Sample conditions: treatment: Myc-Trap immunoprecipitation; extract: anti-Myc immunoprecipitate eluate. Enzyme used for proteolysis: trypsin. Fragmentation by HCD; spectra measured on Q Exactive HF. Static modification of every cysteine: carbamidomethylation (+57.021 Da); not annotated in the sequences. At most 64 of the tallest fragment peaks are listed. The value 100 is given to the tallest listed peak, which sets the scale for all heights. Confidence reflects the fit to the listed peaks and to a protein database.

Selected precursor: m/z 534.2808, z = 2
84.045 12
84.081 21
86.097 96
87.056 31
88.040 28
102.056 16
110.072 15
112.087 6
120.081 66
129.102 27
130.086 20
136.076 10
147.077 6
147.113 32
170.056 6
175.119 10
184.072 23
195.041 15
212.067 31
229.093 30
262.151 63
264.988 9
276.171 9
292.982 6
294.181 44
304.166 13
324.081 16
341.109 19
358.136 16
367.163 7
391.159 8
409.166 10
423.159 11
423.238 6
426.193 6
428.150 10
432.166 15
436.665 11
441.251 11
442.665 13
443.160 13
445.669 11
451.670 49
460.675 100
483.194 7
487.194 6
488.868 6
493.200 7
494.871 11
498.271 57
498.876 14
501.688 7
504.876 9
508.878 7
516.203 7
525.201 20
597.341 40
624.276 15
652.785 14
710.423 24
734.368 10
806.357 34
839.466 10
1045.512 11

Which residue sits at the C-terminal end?
It is lysine (K).

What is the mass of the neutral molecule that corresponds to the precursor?
1066.547 Da, from (m/z − 1.00728) × 2.

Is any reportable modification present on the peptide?
No reportable modification.

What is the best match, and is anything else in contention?
NNELVGFFK
Confidence: secure, 99%
Other possibilities: none in contention

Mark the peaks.
y1 at 147.113, y2 at 294.181, y3 at 441.251, y4 at 498.271, y5 at 597.341, y6 at 710.423, y7 at 839.466, b2 at 229.093, b3 at 358.136, y1-H2O at 129.102, y1-NH3 at 130.086, y2-H2O at 276.171, y3-H2O at 423.238, b2-NH3 at 212.067, b3-NH3 at 341.109, a1 at 87.056, int VGF at 304.166, E-H2O immonium at 84.045, K-NH3 immonium at 84.081, L/I immonium at 86.097, E immonium at 102.056, F immonium at 120.081